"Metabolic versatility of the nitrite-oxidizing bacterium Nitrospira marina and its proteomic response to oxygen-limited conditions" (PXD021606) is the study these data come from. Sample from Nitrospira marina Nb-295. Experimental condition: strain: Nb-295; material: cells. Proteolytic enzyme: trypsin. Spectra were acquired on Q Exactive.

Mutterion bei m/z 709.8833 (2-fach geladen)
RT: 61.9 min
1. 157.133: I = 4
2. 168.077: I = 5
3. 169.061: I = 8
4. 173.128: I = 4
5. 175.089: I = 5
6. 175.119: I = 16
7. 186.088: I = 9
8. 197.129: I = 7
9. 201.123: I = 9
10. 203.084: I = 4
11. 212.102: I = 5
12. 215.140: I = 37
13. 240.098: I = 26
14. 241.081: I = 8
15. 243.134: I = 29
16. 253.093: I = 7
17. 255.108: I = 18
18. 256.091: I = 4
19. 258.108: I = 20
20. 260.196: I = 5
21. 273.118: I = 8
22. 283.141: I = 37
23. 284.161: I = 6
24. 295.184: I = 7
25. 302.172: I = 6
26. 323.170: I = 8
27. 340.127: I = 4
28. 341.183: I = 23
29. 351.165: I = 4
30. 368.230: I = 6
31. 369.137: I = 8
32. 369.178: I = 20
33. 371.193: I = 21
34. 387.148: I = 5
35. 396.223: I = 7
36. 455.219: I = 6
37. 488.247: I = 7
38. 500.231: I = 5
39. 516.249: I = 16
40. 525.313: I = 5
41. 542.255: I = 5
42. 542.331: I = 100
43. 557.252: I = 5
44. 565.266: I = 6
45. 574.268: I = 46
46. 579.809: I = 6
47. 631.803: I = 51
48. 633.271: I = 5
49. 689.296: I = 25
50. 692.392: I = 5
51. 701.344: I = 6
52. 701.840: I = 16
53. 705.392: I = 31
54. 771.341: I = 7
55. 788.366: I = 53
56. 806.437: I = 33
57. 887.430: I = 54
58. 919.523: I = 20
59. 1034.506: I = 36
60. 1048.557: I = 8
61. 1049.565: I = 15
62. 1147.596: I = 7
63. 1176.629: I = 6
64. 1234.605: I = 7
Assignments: y2 +IK at 260.196, y5 +PGQ at 542.331, y6 +Y at 705.392, y7 +T at 806.437, y8 +L at 919.523, y9 +E at 1048.557, y10 +Q at 1176.629, b2 +IE at 243.134, b3 +Q at 371.193, b4 +E at 500.231, y5-NH3 at 525.313, y10-H2O^2+ at 579.809, a2 at 215.140, PGQ internal at 283.141, EQE-H2O internal at 369.137, EQE internal at 387.148, PGQI internal at 396.223
Putative peptide: IEQELTYPGQIK
Assignment confidence: 99%
Not ruled out: none
Mods: none | Monoisotopic mass: 1417.7453 Da | Mass error: +4.8 ppm | Intensity explained: 37% | Bonds covered: 7 of 11 | Neutral mass: 1417.752 Da | Order not fixed by the main ion series: I1-E2, P8-Q10, I11-K12